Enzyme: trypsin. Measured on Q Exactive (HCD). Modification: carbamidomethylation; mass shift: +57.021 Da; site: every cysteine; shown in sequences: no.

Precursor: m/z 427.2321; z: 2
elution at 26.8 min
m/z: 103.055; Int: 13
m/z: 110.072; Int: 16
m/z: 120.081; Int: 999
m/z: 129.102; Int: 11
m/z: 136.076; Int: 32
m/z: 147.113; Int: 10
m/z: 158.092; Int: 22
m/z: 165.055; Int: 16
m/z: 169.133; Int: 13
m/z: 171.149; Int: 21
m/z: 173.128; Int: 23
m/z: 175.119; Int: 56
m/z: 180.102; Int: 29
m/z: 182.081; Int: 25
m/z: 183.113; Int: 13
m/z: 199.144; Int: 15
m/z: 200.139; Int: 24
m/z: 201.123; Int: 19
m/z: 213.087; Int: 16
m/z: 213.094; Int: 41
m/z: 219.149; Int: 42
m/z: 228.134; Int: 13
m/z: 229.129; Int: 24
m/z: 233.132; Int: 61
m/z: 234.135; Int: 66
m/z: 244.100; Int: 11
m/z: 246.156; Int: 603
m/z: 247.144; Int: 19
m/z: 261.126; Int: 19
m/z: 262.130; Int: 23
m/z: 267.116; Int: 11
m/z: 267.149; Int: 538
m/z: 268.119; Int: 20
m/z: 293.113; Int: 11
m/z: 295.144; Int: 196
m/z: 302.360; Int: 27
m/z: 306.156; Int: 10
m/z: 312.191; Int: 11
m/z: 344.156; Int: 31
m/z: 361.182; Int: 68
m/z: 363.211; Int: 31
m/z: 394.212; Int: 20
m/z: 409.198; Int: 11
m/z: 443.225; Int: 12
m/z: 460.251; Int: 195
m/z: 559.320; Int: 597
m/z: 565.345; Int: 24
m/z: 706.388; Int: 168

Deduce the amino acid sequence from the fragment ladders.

The precursor's neutral mass is 852.450 Da, given m/z 427.2321 and charge 2+.

Reading from the C-terminal end, the y series starts at water plus a proton (19.018):
y1 175.119: +156.101 = R
y2 246.156: +71.037 = A
y3 361.182: +115.026 = D
y4 460.251: +99.069 = V
y5 559.320: +99.069 = V
y6 706.388: +147.068 = F
Last y ion to whole peptide (MH+): 147.07 = F

Series: b; read from: N-terminus; start: a proton (1.007):
b2 295.144: +294.137 = perhaps F + F
b3 394.212: +99.068 = V

The spectrum matches FFVVDAR, whose calculated mass is 852.449 Da.

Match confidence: 99%
Ion assignments:
Imm-F: 120.08
y1-NH3: 158.09
int(VV-CO): 171.15
y1: 175.12
int(VV): 199.14
int(FV-CO): 219.15
y2-NH3: 229.13
y2: 246.16
int(FV): 247.14
a2: 267.15
b2: 295.14
y3-NH3: 344.16
y3: 361.18
b3: 394.21
y4-NH3: 443.23
y4: 460.25
y5: 559.32
y6: 706.39